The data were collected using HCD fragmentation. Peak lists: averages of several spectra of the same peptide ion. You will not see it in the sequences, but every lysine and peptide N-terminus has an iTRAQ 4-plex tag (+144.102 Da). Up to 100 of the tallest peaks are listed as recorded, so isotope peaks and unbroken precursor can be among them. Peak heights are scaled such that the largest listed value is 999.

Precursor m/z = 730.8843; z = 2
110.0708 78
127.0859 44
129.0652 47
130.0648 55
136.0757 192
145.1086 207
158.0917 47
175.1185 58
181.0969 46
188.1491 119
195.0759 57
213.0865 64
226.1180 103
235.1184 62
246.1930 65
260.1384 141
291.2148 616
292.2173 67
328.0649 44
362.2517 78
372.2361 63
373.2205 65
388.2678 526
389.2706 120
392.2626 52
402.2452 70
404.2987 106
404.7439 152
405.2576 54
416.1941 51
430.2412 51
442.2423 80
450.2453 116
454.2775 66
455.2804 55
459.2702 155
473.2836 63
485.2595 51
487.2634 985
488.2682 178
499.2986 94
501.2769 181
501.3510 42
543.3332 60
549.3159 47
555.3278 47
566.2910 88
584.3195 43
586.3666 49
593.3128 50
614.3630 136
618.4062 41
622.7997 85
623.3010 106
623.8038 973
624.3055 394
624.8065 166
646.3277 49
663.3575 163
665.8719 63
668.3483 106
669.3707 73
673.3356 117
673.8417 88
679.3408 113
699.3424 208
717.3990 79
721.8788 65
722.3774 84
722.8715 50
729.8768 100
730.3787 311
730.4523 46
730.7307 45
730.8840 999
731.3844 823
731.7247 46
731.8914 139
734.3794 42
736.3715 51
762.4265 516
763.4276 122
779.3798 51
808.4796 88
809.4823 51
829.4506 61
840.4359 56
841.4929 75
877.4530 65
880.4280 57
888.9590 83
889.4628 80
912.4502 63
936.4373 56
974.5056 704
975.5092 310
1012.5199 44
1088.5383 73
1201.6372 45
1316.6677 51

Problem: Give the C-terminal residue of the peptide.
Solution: Residue: arginine (R).

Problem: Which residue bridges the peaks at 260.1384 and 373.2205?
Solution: A difference of 113.0821 is observed; it matches leucine or isoleucine (L/I), residue mass 113.0841.

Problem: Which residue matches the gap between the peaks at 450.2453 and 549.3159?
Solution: Gap: 99.0706 | Match: valine (V) | Residue mass: 99.0684

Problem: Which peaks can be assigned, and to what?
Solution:
730.88 → prec^2
487.26 → b3
731.38 → prec^2+i
974.51 → y8
762.43 → y6
975.51 → y8+i
699.34 → b5
145.11 → whole tag
488.27 → b3+i
663.36 → y5
459.27 → a3
260.14 → b1
731.89 → prec^2+2i
763.43 → y6+i
450.25 → y3
722.38 → prec-NH3^2
1088.54 → y9
877.45 → y7
373.22 → b2
721.88 → prec-H2O^2
912.45 → b7
175.12 → y1
722.87 → prec-NH3^2+i
646.33 → y5-NH3
549.32 → y4
158.09 → y1-NH3
1201.64 → y10
584.32 → b4

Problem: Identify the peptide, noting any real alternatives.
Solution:
* DLNPDVNVFQR, probability 99%

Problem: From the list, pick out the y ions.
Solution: y1, y3, y4, y5, y6, y7, y8, y9 and y10.

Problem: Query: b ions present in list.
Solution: b1, b2, b3, b4, b5 and b7.

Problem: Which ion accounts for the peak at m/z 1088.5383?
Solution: m/z 1088.5383 = y9; the last 9 residues (NPDVNVFQR), charge 1+.